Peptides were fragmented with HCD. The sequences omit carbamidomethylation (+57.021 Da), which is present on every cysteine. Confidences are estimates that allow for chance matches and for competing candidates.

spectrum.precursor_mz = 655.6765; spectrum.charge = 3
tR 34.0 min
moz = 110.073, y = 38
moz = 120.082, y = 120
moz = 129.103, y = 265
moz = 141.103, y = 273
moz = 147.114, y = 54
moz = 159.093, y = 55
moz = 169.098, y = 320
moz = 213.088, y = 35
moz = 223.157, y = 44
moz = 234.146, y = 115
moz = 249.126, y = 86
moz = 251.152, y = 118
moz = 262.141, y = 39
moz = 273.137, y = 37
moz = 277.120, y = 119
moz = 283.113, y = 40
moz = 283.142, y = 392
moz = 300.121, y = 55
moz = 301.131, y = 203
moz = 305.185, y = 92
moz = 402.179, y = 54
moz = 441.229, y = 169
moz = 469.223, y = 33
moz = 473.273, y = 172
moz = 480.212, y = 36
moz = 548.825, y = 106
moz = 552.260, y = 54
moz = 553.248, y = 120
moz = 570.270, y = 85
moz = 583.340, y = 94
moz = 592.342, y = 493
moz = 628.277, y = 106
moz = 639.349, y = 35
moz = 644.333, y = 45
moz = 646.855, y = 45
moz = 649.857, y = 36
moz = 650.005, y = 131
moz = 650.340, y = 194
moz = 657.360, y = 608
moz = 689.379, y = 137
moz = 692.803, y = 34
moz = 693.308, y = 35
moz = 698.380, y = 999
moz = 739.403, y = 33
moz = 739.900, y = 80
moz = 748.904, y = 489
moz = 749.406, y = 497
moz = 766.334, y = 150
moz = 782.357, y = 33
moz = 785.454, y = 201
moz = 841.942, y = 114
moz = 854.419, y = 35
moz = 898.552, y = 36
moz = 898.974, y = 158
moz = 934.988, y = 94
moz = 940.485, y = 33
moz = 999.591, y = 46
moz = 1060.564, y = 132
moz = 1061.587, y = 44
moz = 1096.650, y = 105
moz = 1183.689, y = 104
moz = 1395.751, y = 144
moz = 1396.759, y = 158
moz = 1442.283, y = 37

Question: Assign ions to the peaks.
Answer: 129.103 [y1-H2O], 141.103 [a2], 147.114 [y1], 159.093 [immonium W], 169.098 [b2], 213.088 [PD internal], 234.146 [y2], 273.137 [NW-CO internal], 283.142 [b3], 300.121 [PDS internal], 301.131 [NW internal], 305.185 [y3], 402.179 [NWT internal], 441.229 [a4], 469.223 [b4], 473.273 [y5], 548.825 [y11 2+], 552.260 [b5-H2O], 553.248 [b5-NH3], 570.270 [b5], 583.340 [y12-H2O 2+], 592.342 [y12 2+], 639.349 [y7-H2O], 649.857 [y13 2+], 650.005 [precursor-NH3 3+], 650.340 [precursor-NH3 3+ 13C], 657.360 [y7], 689.379 [y14-H2O 2+], 698.380 [y14 2+], 739.900 [y15-H2O 2+], 748.904 [y15 2+], 749.406 [y15 2+ 13C], 782.357 [b7], 785.454 [y8], 841.942 [y16 2+], 898.552 [y9], 898.974 [y17 2+], 999.591 [y10], 1096.650 [y11], 1183.689 [y12], 1395.751 [y14], 1396.759 [y14 13C]

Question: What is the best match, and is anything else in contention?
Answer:
1. PANWTPDSPTIKPSPAASK | almost certain

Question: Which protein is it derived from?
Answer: Thioredoxin-dependent peroxide reductase, mitochondrial (PRDX3, P30048), residues 230 to 248.

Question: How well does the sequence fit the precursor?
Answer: Expected m/z 655.6741; deviation +3.7 ppm.

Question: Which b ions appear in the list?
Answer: b2, b3, b4, b5 and b7.

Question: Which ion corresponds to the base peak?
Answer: That peak, m/z 698.380, is y14 2+: the last 14 residues (PDSPTIKPSPAASK), charge 2+.